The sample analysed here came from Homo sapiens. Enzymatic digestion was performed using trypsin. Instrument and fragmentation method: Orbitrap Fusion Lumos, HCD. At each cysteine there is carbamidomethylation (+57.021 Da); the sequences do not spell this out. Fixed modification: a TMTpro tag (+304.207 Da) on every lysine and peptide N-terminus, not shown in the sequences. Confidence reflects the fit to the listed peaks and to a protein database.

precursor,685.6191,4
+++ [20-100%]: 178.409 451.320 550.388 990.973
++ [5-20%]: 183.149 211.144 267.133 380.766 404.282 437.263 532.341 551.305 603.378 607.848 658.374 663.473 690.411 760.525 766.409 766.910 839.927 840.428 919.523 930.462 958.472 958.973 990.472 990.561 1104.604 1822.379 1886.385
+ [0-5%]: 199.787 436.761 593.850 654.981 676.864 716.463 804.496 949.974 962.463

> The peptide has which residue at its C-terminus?
Lysine [K].

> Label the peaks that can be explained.
y_1 +K at 451.320, y_2 +V at 550.388, y_3 +I at 663.473, y_4 +P at 760.525, y_4^2 at 380.766, b_2 +NL at 532.341, b_3 +A at 603.378, b_4 +L at 716.463, b_7^2 +M[+15.9949]TH at 551.305, b_8^2 +I at 607.848, b_9^2 +T at 658.374, b_11^2 +TD at 766.409, b_12^2 +M[+15.9949] at 839.927, b_15^2 +EDG at 990.472, int PI-28 at 183.149, int PI at 211.144, b_11^2+i at 766.910, b_12^2+i at 840.428, b_15^2+i at 990.973

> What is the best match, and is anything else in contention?
NLALM[+15.9949]THITTDM[+15.9949]EDGPIVK
Estimated probability: 99%
Could also be: n/a

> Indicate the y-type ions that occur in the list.
y1, y2, y3 and y4.

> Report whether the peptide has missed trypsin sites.
No, none.

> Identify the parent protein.
DNA-directed RNA polymerase III subunit RPC2 (POLR3B, Q9NW08), residues 495 to 513.

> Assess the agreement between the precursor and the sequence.
Error in ppm: -0.3 (calculated m/z 685.6193).